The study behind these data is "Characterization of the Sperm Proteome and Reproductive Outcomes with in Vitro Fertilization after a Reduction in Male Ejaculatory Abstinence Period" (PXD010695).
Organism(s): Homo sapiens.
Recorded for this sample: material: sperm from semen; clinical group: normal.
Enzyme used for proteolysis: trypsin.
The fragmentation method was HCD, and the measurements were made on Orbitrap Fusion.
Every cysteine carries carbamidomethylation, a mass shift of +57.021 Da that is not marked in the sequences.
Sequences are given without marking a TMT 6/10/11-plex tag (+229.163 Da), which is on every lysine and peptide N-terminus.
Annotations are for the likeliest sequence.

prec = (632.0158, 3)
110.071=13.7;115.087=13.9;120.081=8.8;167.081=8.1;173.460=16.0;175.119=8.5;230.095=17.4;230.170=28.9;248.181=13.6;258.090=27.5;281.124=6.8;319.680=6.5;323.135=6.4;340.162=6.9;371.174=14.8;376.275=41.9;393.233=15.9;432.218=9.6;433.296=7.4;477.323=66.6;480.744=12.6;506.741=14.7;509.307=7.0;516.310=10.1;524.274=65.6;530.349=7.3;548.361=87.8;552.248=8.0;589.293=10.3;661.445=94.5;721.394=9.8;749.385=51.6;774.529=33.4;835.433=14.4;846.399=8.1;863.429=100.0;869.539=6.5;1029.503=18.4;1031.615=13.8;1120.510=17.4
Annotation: int PC-28 230.10, cleaved tag 230.17, int PC 258.09, int PQN 340.16, int PCI 371.17, y1 376.28, b1 393.23, y2 477.32, y7^2 516.31, b2 524.27, y3-18 530.35, y3 548.36, y4 661.45, a4 721.39, b4 749.39, y5 774.53, a5 835.43, b5-17 846.40, b5 863.43, y7 1031.62, b7 1120.51
First choice: YMPQNPCIIATK (near certain)
Theoretical neutral mass: 1893.0258 Da | Cleavages seen: 9 of 11 | Source protein: Histone-binding protein RBBP4 (RBBP4, Q09028) | Position in protein: 132-143 | Protein's organism: Homo sapiens | Neutral mass: 1893.026 Da